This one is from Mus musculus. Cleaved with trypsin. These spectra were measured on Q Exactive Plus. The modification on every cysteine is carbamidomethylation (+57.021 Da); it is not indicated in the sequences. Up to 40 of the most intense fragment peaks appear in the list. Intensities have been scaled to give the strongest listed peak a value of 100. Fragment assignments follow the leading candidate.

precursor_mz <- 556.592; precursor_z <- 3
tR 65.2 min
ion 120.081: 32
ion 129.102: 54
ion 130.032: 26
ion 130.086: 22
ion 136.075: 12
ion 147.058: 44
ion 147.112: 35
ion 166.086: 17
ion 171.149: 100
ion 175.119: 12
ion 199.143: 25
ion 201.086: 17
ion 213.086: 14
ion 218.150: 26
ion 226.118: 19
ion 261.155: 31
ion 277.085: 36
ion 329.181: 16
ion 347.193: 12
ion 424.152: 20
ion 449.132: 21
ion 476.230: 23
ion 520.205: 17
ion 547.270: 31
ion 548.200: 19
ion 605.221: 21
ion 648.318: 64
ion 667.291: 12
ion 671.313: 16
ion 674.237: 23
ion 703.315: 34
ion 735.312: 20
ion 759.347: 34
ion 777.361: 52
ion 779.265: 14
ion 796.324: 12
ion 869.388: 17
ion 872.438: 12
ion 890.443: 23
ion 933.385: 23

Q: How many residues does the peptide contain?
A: Its length is 13 residues.

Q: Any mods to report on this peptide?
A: Yes, report oxidation on M3 and oxidation on M10.

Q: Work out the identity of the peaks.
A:
| m/z | ion |
|---|---|
| 147.112 | y1 +K |
| 261.155 | y2 +N |
| 667.291 | y5 +CM(+15.99)V |
| 796.324 | y6 +E |
| 933.385 | y7 +H |
| 735.312 | y11(2+) |
| 199.143 | b2 +VV |
| 872.438 | b7 |
| 129.102 | y1-H2O |
| 130.086 | y1-NH3 |
| 869.388 | y7-CH4SO |
| 703.315 | y11-CH4SO(2+) |
| 171.149 | a2 |
| 424.152 | int(M(+15.99)EF) |
| 120.081 | imm. F |

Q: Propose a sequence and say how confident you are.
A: VVM(+15.99)EFLHECM(+15.99)VNK 99%